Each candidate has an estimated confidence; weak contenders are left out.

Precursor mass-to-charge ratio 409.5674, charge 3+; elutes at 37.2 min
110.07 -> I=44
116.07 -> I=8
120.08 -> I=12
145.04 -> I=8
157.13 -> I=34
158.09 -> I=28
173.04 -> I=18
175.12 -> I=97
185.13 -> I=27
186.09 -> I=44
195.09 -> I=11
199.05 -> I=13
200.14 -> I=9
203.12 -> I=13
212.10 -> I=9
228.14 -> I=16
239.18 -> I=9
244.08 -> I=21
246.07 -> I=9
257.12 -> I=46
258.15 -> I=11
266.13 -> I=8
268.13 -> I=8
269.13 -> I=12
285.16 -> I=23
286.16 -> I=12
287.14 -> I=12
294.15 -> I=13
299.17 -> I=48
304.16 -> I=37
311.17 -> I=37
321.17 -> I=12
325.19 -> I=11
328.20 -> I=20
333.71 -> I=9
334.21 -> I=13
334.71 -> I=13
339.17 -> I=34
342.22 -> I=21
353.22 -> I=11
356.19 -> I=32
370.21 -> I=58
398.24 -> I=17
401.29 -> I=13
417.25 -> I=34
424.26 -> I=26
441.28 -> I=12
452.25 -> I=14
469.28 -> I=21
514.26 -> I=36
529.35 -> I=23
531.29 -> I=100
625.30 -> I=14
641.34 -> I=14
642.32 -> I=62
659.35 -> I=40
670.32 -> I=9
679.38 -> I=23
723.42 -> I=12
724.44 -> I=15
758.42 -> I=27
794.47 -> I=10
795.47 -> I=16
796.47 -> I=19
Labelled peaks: {"y4": 531.29, "y1": 175.12, "y5-NH3": 642.32, "b4": 370.21, "b3": 299.17, "int ANA": 257.12, "int AN": 186.09, "y5": 659.35, "y2": 304.16, "y4-NH3": 514.26, "a2": 157.13, "y3": 417.25, "int QNL": 356.19, "y1-NH3": 158.09, "b2": 185.13, "y6": 758.42, "int NAV": 285.16, "b7-NH3": 679.38, "a4": 342.22, "b5": 469.28, "int AVVQ": 398.24, "int VQ": 228.14, "y5-H2O": 641.34, "b5-NH3": 452.25, "y5-H2O++": 321.17, "y2-NH3": 287.14, "y2-H2O": 286.16, "a5": 441.28, "int VQ-CO": 200.14}
Candidate: IANAVVQNLER (confidence 99%)
Mods: none
Formula: C52H91N17O17
Error: +2.0 ppm
Explained intensity: 64%
Bond coverage: 9 of 10
Source protein: Serine/threonine-protein phosphatase 6 regulatory subunit 2 (PPP6R2, O75170)
Position in protein: 483-493
Organism: Homo sapiens

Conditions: The material is from Homo sapiens. The protein sample was treated with trypsin for digestion. The experiment used HCD for fragmentation.